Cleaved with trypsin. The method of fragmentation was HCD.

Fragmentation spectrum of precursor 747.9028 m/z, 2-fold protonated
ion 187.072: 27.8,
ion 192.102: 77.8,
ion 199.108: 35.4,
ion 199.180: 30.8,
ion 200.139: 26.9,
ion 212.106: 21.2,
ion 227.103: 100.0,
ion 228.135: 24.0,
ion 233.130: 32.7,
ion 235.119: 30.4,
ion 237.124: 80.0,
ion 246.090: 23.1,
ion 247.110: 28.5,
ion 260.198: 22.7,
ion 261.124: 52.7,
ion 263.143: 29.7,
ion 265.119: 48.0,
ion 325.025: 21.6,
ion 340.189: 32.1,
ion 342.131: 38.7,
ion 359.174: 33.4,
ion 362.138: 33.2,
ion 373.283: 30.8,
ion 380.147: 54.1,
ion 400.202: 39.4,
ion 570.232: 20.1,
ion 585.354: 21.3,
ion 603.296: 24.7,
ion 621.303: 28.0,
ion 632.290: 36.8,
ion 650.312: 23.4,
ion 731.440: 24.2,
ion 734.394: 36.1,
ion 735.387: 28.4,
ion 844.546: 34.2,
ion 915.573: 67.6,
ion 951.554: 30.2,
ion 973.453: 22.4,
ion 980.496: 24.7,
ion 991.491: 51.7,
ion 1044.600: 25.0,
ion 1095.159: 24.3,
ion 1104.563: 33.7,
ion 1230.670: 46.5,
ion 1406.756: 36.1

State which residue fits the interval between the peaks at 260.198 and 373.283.
Delta = 113.085; match: leucine or isoleucine (L/I) (residue mass 113.084).

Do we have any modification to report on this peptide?
The answer is no.

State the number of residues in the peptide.
Its length is 13 residues.

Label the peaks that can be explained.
{"237.12": "a2", "247.11": "b2-H2O", "260.20": "y2", "265.12": "b2", "359.17": "int. LMN", "362.14": "b3-H2O", "373.28": "y3", "380.15": "b3", "915.57": "y8", "1230.67": "y11"}

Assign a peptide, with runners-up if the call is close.
YTDAEALMNILIK
Confidence: 99%

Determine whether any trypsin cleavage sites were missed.
None present.

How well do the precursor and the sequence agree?
With a calculated m/z of 747.8973, the error comes to +7.4 ppm.